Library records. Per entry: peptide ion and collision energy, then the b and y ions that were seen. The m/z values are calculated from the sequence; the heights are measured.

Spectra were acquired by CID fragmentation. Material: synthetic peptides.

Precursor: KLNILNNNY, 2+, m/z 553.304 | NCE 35
182.081,178 <y1>
242.186,52 <b2>
296.124,123 <y2>
348.724,5 <b6^2>
356.229,166 <b3>
405.745,51 <b7^2>
410.167,232 <y3>
469.313,999 <b4>
524.210,644 <y4>
582.397,974 <b5>
637.294,736 <y5>
696.440,369 <b6>
750.378,245 <y6>
810.483,251 <b7>
864.421,98 <y7>
924.526,641 <b8>
977.505,7 <y8>

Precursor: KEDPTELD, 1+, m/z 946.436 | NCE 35
373.172,100 <b3>
376.171,13 <y3>
470.225,14 <b4>
477.219,12 <y4>
571.272,47 <b5>
574.272,899 <y5>
689.299,116 <y6>
700.315,390 <b6>
813.399,999 <b7>
818.341,28 <y7>

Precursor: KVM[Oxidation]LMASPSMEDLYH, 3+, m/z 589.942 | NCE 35
188.107,2 <b3^2>
228.171,24 <b2>
274.129,19 <y4^2>
310.169,24 <b5^2>
319.140,66 <y2>
345.688,43 <b6^2>
375.206,26 <b3>
389.204,120 <b7^2>
404.171,97 <y6^2>
432.224,72 <y3>
437.730,31 <b8^2>
481.246,124 <b9^2>
488.290,81 <b4>
496.213,999 <y8^2>
539.729,311 <y9^2>
546.766,128 <b10^2>
547.251,271 <y4>
575.248,343 <y10^2>
611.287,113 <b11^2>
619.331,132 <b5>
676.294,324 <y5>
690.368,350 <b6>
697.310,32 <y12^2>
725.343,175 <b13^2>
770.828,70 <y13^2>
777.400,676 <b7>
806.875,461 <b14^2>
807.334,461 <y6>
820.362,432 <y14^2>
874.453,22 <b8>
894.366,111 <y7>
961.485,47 <b9>
991.419,103 <y8>
1078.451,15 <y9>
1092.525,14 <b10>
1149.488,4 <y10>

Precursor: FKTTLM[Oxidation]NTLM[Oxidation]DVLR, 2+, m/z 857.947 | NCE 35
276.171,420 <b2>
288.203,152 <y2>
377.218,308 <b3>
387.271,591 <y3>
426.718,44 <b7^2>
432.236,41 <y7^2>
477.242,10 <b8^2>
478.266,145 <b4>
489.258,15 <y8^2>
502.298,454 <y4>
562.776,162 <y9^2>
591.350,479 <b5>
607.301,54 <b10^2>
619.318,121 <y10^2>
649.334,278 <y5>
664.815,9 <b11^2>
669.841,199 <y11^2>
714.349,195 <b12^2>
720.365,249 <y12^2>
738.385,307 <b6>
762.418,617 <y6>
784.413,631 <y13^2>
852.428,11 <b7>
863.466,146 <y7>
953.476,171 <b8>
977.508,789 <y8>
1066.560,178 <b9>
1124.544,999 <y9>
1213.596,76 <b10>
1237.628,279 <y10>
1328.622,404 <b11>
1338.676,546 <y11>
1427.691,192 <b12>
1439.723,807 <y12>
1540.775,191 <b13>
1567.818,25 <y13>

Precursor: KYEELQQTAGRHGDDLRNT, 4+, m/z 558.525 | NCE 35
211.108,1 <b3^2>
234.108,1 <y2>
252.150,1 <y4^2>
292.166,14 <b2>
309.664,6 <y5^2>
332.171,25 <b5^2>
361.848,1 <y9^3>
367.177,2 <y6^2>
390.210,8 <y3>
396.200,74 <b6^2>
404.534,43 <y11^3>
421.208,30 <b3>
435.558,1 <b11^3>
438.217,96 <y12^3>
460.230,51 <b7^2>
464.218,11 <y8^2>
481.244,85 <b12^3>
500.251,19 <b13^3>
503.294,139 <y4>
510.753,75 <b8^2>
523.589,56 <y14^3>
538.594,69 <b14^3>
550.251,999 <b4>
561.284,3 <y15^3>
570.779,180 <y10^2>
604.298,42 <y16^3>
606.297,345 <y11^2>
614.631,3 <b16^3>
618.321,63 <y5>
647.312,54 <y17^3>
652.833,8 <b11^2>
656.821,475 <y12^2>
663.335,226 <b5>
666.664,10 <b17^3>
704.679,205 <b18^3>
720.851,529 <y13^2>
721.363,529 <b12^2>
733.348,11 <y6>
749.873,2 <b13^2>
784.880,12 <y14^2>
790.369,21 <y7>
791.393,122 <b6>
807.387,2 <b14^2>
841.422,6 <y15^2>
864.900,2 <b15^2>
905.943,12 <y16^2>
919.452,33 <b7>
921.442,9 <b16^2>
927.428,9 <y8>
1020.500,4 <b8>
1056.515,1 <b18^2>
1091.537,1 <b9>
1140.550,1 <y10>
1304.659,1 <b11>

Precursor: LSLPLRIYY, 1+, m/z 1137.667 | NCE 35
345.145,3 <y2>
411.260,24 <b4>
458.229,3 <y3>
524.344,21 <b5>
614.330,103 <y4>
680.445,999 <b6>
727.414,34 <y5>
793.529,249 <b7>
824.466,541 <y6>
937.551,188 <y7>
956.593,785 <b8>
1024.583,85 <y8>

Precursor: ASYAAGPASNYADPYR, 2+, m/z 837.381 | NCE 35
322.140,49 <b3>
338.182,9 <y2>
393.177,75 <b4>
435.235,495 <y3>
464.214,130 <b5>
493.222,33 <y8^2>
521.235,123 <b6>
550.262,201 <y4>
577.267,45 <y10^2>
605.778,61 <y11^2>
618.288,6 <b7>
621.299,116 <y5>
641.297,123 <y12^2>
676.815,205 <y13^2>
689.325,61 <b8>
758.347,174 <y14^2>
776.357,71 <b9>
784.362,114 <y6>
801.863,29 <y15^2>
890.400,33 <b10>
898.405,164 <y7>
985.437,181 <y8>
1053.464,61 <b11>
1056.474,25 <y9>
1124.501,123 <b12>
1153.527,834 <y10>
1210.549,999 <y11>
1239.528,380 <b13>
1281.586,359 <y12>
1336.580,6 <b14>
1352.623,39 <y13>
1499.644,45 <b15>
1515.686,1 <y14>

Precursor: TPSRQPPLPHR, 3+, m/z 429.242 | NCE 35
175.119,146 <y1>
199.108,47 <b2>
205.119,83 <y3^2>
261.661,6 <y4^2>
285.653,106 <b5^2>
286.140,106 <b3>
310.187,26 <y5^2>
312.178,71 <y2>
334.180,140 <b6^2>
358.714,334 <y6^2>
382.706,189 <b7^2>
409.231,999 <y3>
439.248,120 <b8^2>
442.241,43 <b4>
522.315,193 <y4>
544.310,365 <y9^2>
556.304,94 <b10^2>
570.299,327 <b5>
592.836,116 <y10^2>
619.367,125 <y5>
667.352,9 <b6>
716.420,35 <y6>
877.489,41 <b8>

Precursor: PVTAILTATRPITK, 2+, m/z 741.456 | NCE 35
248.160,72 <y2>
298.176,118 <b3>
361.245,8 <y3>
369.213,335 <b4>
444.269,6 <y8^2>
458.297,299 <y4>
482.297,346 <b5>
500.811,39 <y9^2>
512.811,35 <b10^2>
557.353,30 <y10^2>
561.338,19 <b11^2>
592.872,64 <y11^2>
595.381,237 <b6>
614.398,209 <y5>
643.396,488 <y12^2>
668.403,57 <b13^2>
692.930,47 <y13^2>
696.429,91 <b7>
715.446,467 <y6>
767.466,58 <b8>
786.483,475 <y7>
868.514,37 <b9>
887.531,999 <y8>
1000.615,952 <y9>
1024.615,520 <b10>
1113.699,218 <y10>
1121.668,6 <b11>
1184.736,96 <y11>
1234.752,140 <b12>
1285.784,134 <y12>
1335.799,94 <b13>
1384.852,6 <y13>

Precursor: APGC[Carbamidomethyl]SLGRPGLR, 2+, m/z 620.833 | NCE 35
175.119,47 <y1>
226.119,44 <b3>
288.203,30 <y2>
328.204,31 <y6^2>
345.224,30 <y3>
384.746,52 <y7^2>
386.149,81 <b4>
400.198,17 <b8^2>
428.262,125 <y8^2>
442.277,999 <y4>
473.181,60 <b5>
477.235,38 <b10^2>
508.277,217 <y9^2>
533.777,112 <b11^2>
536.788,687 <y10^2>
585.314,455 <y11^2>
586.265,119 <b6>
598.378,249 <y5>
643.287,27 <b7>
655.400,86 <y6>
768.484,81 <y7>
799.388,660 <b8>
855.516,44 <y8>
896.441,12 <b9>
953.462,43 <b10>
1015.547,51 <y9>
1066.546,489 <b11>
1072.568,50 <y10>

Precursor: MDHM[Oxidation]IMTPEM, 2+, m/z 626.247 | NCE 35
247.075,40 <b2>
279.101,53 <y2>
376.154,471 <y3>
384.134,32 <b3>
388.150,7 <b6^2>
438.674,25 <b7^2>
477.201,334 <y4>
487.201,45 <b8^2>
503.214,19 <y8^2>
531.169,22 <b4>
551.722,499 <b9^2>
560.727,57 <y9^2>
608.242,999 <y5>
644.253,10 <b5>
721.326,20 <y6>
775.294,249 <b6>
868.361,20 <y7>
876.341,550 <b7>
973.394,34 <b8>
1005.420,5 <y8>
1102.437,107 <b9>
1120.447,6 <y9>

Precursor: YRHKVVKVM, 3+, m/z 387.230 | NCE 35
150.058,139 <y1>
189.114,1 <y3^2>
229.119,82 <b3^2>
238.649,6 <y4^2>
249.127,77 <y2>
288.183,54 <y5^2>
293.166,999 <b4^2>
320.172,183 <b2>
342.701,906 <b5^2>
352.230,395 <y6^2>
377.222,85 <y3>
392.235,80 <b6^2>
420.760,83 <y7^2>
456.282,331 <b7^2>
457.231,288 <b3>
476.290,385 <y4>
498.810,81 <y8^2>
505.817,431 <b8^2>
575.359,321 <y5>
585.326,115 <b4>
684.394,26 <b5>
703.453,24 <y6>
783.462,72 <b6>
911.557,1 <b7>

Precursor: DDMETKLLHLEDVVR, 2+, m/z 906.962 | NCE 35
274.187,2 <y2>
362.102,43 <b3>
373.256,230 <y3>
417.189,18 <b7^2>
434.238,19 <y7^2>
488.283,111 <y4>
491.144,56 <b4>
542.261,17 <b9^2>
547.322,43 <y9^2>
592.192,99 <b5>
611.369,132 <y10^2>
617.325,131 <y5>
661.893,399 <y11^2>
663.324,55 <b11^2>
720.287,169 <b6>
726.414,133 <y12^2>
730.409,342 <y6>
770.372,72 <b13^2>
791.935,875 <y13^2>
833.371,329 <b7>
849.448,585 <y14^2>
867.468,999 <y7>
946.455,231 <b8>
980.552,691 <y8>
1083.514,182 <b9>
1093.636,607 <y9>
1196.598,130 <b10>
1221.731,155 <y10>
1322.779,86 <y11>
1325.641,92 <b11>
1440.667,196 <b12>
1451.822,38 <y12>
1539.736,25 <b13>
1638.804,95 <b14>

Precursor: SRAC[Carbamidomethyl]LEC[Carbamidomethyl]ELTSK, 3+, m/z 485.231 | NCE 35
147.113,15 <y1>
158.092,4 <b3^2>
168.100,2 <y3^2>
224.642,26 <y4^2>
234.145,95 <y2>
238.108,38 <b4^2>
244.140,48 <b2>
289.163,13 <y5^2>
294.650,198 <b5^2>
315.178,26 <b3>
335.193,262 <y3>
359.171,999 <b6^2>
369.179,387 <y6^2>
433.700,99 <y7^2>
439.186,385 <b7^2>
448.277,227 <y4>
475.208,254 <b4>
490.242,24 <y8^2>
503.708,164 <b8^2>
560.250,232 <b9^2>
570.257,17 <y9^2>
577.319,340 <y5>
588.292,261 <b5>
605.776,63 <y10^2>
610.774,234 <b10^2>
654.290,87 <b11^2>
717.335,190 <b6>
737.350,964 <y6>
866.392,137 <y7>
877.365,22 <b7>
979.477,6 <y8>
1006.408,14 <b8>